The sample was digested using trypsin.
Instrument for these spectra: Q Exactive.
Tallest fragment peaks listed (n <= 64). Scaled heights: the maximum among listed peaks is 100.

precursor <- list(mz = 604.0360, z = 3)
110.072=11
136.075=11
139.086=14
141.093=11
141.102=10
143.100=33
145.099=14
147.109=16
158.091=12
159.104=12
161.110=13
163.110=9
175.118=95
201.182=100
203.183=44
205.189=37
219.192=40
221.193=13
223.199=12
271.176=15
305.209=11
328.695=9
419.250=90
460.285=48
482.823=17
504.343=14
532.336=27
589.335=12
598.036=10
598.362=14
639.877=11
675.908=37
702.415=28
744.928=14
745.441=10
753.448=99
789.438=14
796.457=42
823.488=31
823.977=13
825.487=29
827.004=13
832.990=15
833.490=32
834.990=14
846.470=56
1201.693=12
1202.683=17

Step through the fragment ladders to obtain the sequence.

Since the precursor at m/z 604.0360 has charge 3+, its neutral mass is 1809.086 Da.

Beginning at water plus a proton (19.018), read the y ions from the C-terminus:
y1 175.118: +156.100 = R
y(n) 460.285: +285.167 = possibly V + W
y(n) 589.335: +129.050 = E
y(n) 702.415: +113.080 = L/I
y(n) 789.438: +87.023 = S
y(n) 846.470: +57.032 = G
Between the last y ion and the whole peptide (MH+): 963.62 = a stretch of undetermined residues

b ladder as read from the N-terminus, with a proton (1.007) as the base:
b1 419.250: +418.243 = N with the terminal +304.21
b2 532.336: +113.086 = L/I

Across the two ladders, b 532.336 to the complement of y 846.470: 432.29 = K(+304.21)

Sequence with mass gaps: [+304.2054]-NLK[+304.2054]GSLE<285.167>R. Each L may be isoleucine.

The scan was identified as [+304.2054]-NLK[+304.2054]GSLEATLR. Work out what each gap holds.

The gap of 285.167 is ATL, calculated 285.169.
Peptide mass: 1809.093 Da (calculated).

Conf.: very high
Assigned peaks: 753.448 b9-NH3++; 175.118 y1; 419.250 b1; 846.470 y8; 460.285 y4; 675.908 b7++; 702.415 y6; 532.336 b2; 482.823 b3++; 271.176 y2-NH3; 598.362 parent-NH3+++; 789.438 y7; 504.343 a2; 589.335 y5; 158.091 y1-NH3; 639.877 y9++; 305.209 cleaved tag; 598.036 parent-H2O+++